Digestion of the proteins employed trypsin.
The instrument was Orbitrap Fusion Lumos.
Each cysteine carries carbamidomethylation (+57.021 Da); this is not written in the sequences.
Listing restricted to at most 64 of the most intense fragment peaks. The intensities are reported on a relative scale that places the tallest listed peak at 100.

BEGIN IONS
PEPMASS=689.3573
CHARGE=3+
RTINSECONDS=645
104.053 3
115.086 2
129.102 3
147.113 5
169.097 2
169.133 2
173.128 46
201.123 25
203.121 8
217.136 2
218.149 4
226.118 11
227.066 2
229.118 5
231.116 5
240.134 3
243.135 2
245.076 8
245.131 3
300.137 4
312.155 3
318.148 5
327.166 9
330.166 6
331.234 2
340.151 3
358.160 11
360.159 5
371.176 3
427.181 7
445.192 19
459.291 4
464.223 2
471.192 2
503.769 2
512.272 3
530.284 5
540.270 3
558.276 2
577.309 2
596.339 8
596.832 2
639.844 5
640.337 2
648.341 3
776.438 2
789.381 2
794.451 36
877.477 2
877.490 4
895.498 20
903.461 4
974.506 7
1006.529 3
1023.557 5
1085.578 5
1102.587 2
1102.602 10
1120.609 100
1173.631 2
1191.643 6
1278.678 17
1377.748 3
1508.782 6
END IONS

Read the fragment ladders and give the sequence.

The precursor ion (m/z 689.3573, charge 3+) has a neutral mass of 2065.050 Da.

Series: y; read from: C-terminus; start: water plus a proton (19.018):
y1 147.113: +128.095 = K
y2 218.149: +71.036 = A
y3 331.234: +113.085 = L/I
y ion 459.291: +128.057 = possibly Q, or A + G
y ion 794.451: +335.160 = an unassigned stretch
y ion 895.498: +101.047 = T
y ion 1023.557: +128.059 = Q
y ion 1120.609: +97.052 = P
y ion 1191.643: +71.034 = A
y ion 1278.678: +87.035 = S
y ion 1377.748: +99.070 = V
y ion 1508.782: +131.034 = M
Remainder from the last y ion to MH+: 557.28 = an unassigned stretch

For the b series, read from the N-terminus and start from a proton (1.007):
b2 201.123: +200.116 = possibly L/I + S, or T + V
b3 330.166: +129.043 = E
b4 445.192: +115.026 = D
b5 558.276: +113.084 = L/I

Together the steps give (200.116 Da)EDLMVSAPQT(335.160 Da)(128.057 Da)LAK, with each open stretch written as its mass. L is written for L/I.

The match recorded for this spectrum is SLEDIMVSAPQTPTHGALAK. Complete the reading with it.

Gap 200.116 -> SL (200.116)
Gap 335.160 -> PTH (335.159)
Gap 128.057 -> GA (128.059)
The whole peptide comes to 2065.051 Da, against 2065.050 measured.

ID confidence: almost certain
Fragment annotation:
147.113: y1
218.149: y2
331.234: y3
459.291: y5
794.451: y8
895.498: y9
1023.557: y10
1120.609: y11
1191.643: y12
1278.678: y13
639.844: y13^2+
1377.748: y14
1508.782: y15
201.123: b2
330.166: b3
445.192: b4
558.276: b5
129.102: y1-H2O
776.438: y8-H2O
877.490: y9-H2O
1006.529: y10-NH3
503.769: y10-NH3^2+
1102.602: y11-H2O
1173.631: y12-H2O
312.155: b3-H2O
427.181: b4-H2O
540.270: b5-H2O
173.128: a2
530.284: a5
169.097: internal AP
203.121: internal MV-CO
217.136: internal IM-CO
226.118: internal PQ
227.066: internal ED-H2O
229.118: internal DI
231.116: internal MV
243.135: internal LE
245.076: internal ED
245.131: internal IM
300.137: internal MVS-H2O
318.148: internal MVS
327.166: internal PQT
340.151: internal LED-H2O
358.160: internal LED
360.159: internal DIM
464.223: internal PTHGA
577.309: internal PTHGAL
104.053: imm(M)